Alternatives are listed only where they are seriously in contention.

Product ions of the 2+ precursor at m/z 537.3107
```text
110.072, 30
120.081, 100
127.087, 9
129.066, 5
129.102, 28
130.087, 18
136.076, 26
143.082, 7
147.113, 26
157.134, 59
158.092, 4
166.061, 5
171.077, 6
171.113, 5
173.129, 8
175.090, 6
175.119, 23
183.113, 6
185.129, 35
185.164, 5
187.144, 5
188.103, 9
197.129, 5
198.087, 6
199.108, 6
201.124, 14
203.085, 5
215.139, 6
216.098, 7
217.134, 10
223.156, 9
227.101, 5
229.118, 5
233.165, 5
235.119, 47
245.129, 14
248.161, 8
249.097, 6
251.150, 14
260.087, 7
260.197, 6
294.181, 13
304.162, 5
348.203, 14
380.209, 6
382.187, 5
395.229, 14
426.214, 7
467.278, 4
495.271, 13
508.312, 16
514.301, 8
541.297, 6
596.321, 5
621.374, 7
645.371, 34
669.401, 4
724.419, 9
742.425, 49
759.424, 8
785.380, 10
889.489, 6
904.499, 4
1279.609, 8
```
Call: ALFPHIFTK
Reliability: confident
Theoretical neutral mass: 1072.6070 Da
Error: -0.1 ppm
Explained intensity: 65%
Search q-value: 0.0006
Neutral mass: 1072.607 Da
Order taken from the database: A1-L2
Ions assigned: 110.072 = imm H, 120.081 = imm F, 129.102 = y1-H2O, 130.087 = y1-NH3, 147.113 = y1, 157.134 = a2, 185.129 = b2, 217.134 = FP-CO internal, 223.156 = HI-CO internal, 235.119 = PH internal, 245.129 = FP internal, 248.161 = y2, 251.150 = HI internal, 348.203 = PHI internal, 382.187 = FPH internal, 395.229 = y3, 495.271 = LFPH internal, 508.312 = y4, 596.321 = PHIFT internal, 645.371 = y5, 724.419 = y6-H2O, 742.425 = y6, 889.489 = y7

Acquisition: The study covers Spodoptera frugiperda and Trichoplusia ni. Sample conditions: strain: Sf21; material: cells; extract: tryptic peptides, high pH reversed-phase prefractionated; method: MaxQuant Andromeda peak list, HCD FTMS. The digest was prepared with trypsin. Charge deconvolution was applied to those fragments whose charge was readable.